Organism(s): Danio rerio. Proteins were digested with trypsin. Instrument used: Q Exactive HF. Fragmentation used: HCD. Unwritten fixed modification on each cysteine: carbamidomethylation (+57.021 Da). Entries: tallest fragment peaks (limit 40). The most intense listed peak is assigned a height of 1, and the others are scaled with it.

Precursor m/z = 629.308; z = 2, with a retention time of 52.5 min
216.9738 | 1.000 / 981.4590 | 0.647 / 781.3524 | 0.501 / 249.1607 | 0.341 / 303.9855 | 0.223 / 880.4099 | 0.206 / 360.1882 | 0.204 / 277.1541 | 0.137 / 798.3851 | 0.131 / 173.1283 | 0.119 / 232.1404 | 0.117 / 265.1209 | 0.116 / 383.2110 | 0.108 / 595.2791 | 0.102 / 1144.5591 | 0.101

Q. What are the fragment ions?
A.
232.14,y_2
249.16,a_2
277.15,b_2
360.19,b_3-H2O
595.28,y_5
781.35,y_7
880.41,y_8
981.46,y_9

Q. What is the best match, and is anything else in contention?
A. IYTVGESFEGR
P(correct): 0.99

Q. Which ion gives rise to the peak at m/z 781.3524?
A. For m/z 781.3524, the assignment is y_7: the last 7 residues (GESFEGR), charge 1+.